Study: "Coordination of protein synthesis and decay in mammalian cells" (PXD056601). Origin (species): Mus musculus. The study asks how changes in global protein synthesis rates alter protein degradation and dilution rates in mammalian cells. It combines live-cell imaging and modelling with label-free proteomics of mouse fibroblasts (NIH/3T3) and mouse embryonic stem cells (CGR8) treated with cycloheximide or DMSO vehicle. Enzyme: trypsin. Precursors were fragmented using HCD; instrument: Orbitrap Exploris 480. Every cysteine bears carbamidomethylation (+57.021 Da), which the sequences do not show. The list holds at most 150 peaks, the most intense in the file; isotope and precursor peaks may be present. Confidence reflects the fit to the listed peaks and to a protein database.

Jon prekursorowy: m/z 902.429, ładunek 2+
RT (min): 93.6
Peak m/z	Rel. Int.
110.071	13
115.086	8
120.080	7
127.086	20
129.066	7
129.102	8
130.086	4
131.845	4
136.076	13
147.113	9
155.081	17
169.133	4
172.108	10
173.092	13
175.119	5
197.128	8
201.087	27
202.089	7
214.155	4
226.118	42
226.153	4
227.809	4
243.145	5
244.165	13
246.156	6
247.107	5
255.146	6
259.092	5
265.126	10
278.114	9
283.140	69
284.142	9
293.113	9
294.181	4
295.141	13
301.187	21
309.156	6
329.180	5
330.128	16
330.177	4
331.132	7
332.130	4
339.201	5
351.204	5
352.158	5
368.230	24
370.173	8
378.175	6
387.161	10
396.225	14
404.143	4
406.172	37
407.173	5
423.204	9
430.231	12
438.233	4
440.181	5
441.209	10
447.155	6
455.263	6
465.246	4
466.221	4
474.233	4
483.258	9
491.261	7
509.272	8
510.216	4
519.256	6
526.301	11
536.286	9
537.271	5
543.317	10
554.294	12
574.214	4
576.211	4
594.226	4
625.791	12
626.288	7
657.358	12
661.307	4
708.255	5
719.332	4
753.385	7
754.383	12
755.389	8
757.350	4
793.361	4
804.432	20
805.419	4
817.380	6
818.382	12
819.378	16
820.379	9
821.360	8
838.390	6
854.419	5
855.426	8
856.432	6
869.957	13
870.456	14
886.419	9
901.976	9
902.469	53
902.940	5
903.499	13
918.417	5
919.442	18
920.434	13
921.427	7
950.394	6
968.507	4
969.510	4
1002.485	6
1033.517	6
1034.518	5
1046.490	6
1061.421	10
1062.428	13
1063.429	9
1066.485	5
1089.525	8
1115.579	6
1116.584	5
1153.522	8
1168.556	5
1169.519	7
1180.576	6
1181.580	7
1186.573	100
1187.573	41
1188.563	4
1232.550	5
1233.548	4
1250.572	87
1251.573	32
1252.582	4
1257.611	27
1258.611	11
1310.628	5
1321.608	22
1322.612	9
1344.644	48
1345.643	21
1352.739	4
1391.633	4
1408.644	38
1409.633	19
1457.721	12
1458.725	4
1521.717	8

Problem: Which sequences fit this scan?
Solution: GPQISAPSM(ox)DFNLEGPK
P(correct): 0.99

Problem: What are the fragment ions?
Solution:
1186.573,y11-CH4SO
1250.572,y11
283.140,b3
1344.644,y13-CH4SO
1187.573,y11-CH4SO isotope
1408.644,y13
1251.573,y11 isotope
1257.611,y12-CH4SO
368.230,a4
1321.608,y12
1345.643,y13-CH4SO isotope
301.187,y3
127.086,a2
804.432,y7
919.442,y8
155.081,b2
396.225,b4
244.165,y2
657.358,y6
625.791,y11²⁺
554.294,b6
1457.721,y14-CH4SO
430.231,y4
526.301,a6
1258.611,y12-CH4SO isotope
543.317,y5
265.126,b3-H2O
483.258,b5
1322.612,y12 isotope
536.286,b6-H2O
147.113,y1
284.142,b3 isotope
1521.717,y14
1089.525,y10-CH4SO
129.102,y1-H2O
1153.522,y10
120.080,imm. F
626.288,y11²⁺ isotope
255.146,a3
455.263,a5
1002.485,y9-CH4SO
447.155,int PSM(ox)D
1066.485,y9
537.271,b6-NH3
1232.550,y11-H2O
339.201,int PQI
329.180,int QIS
332.130,int PSM(ox)
1458.725,y14-CH4SO isotope
661.307,y12²⁺
1233.548,y11-H2O isotope
1252.582,y11 2nd isotope
226.153,y2-H2O
465.246,b5-H2O
130.086,y1-NH3
594.226,int PSM(ox)DF

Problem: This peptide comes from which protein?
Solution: AHNAK nucleoprotein (Ahnak, E9Q616), residues 5224 to 5240.